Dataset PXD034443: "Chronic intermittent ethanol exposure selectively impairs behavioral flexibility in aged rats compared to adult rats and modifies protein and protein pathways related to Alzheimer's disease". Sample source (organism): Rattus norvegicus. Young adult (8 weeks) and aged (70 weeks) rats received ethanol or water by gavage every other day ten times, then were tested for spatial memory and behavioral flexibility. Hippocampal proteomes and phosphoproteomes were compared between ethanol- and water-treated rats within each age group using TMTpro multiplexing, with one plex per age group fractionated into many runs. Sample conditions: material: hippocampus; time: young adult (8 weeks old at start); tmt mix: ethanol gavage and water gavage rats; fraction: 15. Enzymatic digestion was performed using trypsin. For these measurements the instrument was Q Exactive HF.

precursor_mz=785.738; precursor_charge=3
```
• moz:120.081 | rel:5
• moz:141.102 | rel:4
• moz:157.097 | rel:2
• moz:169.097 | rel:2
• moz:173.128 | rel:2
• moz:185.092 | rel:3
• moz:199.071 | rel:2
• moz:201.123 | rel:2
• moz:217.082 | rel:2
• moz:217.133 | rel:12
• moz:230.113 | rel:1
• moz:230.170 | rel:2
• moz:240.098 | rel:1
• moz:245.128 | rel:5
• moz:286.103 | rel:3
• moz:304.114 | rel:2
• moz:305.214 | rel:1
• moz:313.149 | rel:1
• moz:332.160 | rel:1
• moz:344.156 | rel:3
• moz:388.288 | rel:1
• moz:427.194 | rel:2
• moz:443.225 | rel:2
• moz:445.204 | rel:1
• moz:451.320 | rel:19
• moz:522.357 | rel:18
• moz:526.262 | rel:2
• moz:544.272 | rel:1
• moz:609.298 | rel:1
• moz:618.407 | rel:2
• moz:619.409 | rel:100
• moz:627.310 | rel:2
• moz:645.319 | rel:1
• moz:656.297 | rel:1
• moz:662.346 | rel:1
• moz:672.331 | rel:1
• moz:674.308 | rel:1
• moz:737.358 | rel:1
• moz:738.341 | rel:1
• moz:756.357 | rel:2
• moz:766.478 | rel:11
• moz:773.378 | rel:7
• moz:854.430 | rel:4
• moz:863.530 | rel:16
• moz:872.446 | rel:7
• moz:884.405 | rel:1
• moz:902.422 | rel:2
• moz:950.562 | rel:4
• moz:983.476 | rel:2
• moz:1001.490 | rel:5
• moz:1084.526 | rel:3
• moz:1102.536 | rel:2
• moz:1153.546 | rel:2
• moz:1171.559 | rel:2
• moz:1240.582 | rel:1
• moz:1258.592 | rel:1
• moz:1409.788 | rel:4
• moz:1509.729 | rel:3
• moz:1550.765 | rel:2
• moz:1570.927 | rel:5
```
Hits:
* VTGGQTTQVETSSESPFPAK[TMTpro] (prob. 99%)
Formula: C95[13C]7H164N24[15N]2O37; Matched intensity: 87%; Protein's organism: Rattus norvegicus; Order not shown by the fragments: V1-T2, G3-Q5, S12-E14
Ions assigned: y3 at 619.409; y1 at 451.320; y2 at 522.357; y5 at 863.530; int. PF-CO at 217.133; y4 at 766.478; b9 at 872.446; b8 at 773.378; b10 at 1001.490; int. PF at 245.128; immonium F at 120.081; y6 at 950.562; int. PA-CO at 141.102; b9-H2O at 854.430; int. SP at 185.092; b11-H2O at 1084.526; int. SSE-H2O at 286.103; int. TGGQ at 344.156; b11 at 1102.536; b2 at 201.123; a2 at 173.128; int. SE-H2O at 199.071; b7-H2O at 627.310; int. PA at 169.097; b5 at 443.225; int. SE at 217.082; b12-H2O at 1171.559; int. SP-CO at 157.097; b10-H2O at 983.476; b8-NH3 at 756.357; int. SSE at 304.114; b6-H2O at 526.262; int. SPF at 332.160; cleaved tag at 305.214; b6 at 544.272; b7 at 645.319; int. QT at 230.113; b13-H2O at 1258.592